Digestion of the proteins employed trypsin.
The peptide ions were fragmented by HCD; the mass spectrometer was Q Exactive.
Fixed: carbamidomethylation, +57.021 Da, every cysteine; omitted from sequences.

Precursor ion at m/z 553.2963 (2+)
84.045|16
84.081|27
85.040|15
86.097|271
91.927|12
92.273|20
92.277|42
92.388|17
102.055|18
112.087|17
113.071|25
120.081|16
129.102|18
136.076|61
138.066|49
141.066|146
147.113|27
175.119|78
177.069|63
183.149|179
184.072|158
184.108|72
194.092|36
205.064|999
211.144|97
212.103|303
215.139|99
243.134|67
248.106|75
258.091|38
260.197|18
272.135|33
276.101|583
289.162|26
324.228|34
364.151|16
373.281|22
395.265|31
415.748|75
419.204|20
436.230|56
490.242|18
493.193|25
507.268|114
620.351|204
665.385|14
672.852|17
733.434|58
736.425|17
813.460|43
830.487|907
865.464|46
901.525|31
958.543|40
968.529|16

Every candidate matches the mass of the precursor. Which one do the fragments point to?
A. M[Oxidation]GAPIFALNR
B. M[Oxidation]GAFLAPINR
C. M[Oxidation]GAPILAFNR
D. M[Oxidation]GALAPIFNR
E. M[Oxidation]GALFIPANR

Choose C, M[Oxidation]GAPILAFNR. Matched b and y fragment ions: 10 for A, 8 for B, 12 for C, 9 for D and 8 for E.

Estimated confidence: very high, 99%
Identified fragments: 175.12 [y1]; 289.16 [y2]; 436.23 [y3]; 507.27 [y4]; 620.35 [y5]; 733.43 [y6]; 830.49 [y7]; 415.75 [y7 2+]; 901.53 [y8]; 958.54 [y9]; 205.06 [b2]; 276.10 [b3]; 272.14 [y2-NH3]; 419.20 [y3-NH3]; 490.24 [y4-NH3]; 813.46 [y7-NH3]; 141.07 [b2-CH4SO]; 212.10 [b3-CH4SO]; 258.09 [b3-H2O]; 177.07 [a2]; 248.11 [a3]; 183.15 [int PI-CO]; 211.14 [int PI]; 324.23 [int PIL]; 395.27 [int APIL]; 86.10 [immonium L/I]; 112.09 [immonium R-NH3]; 120.08 [immonium F]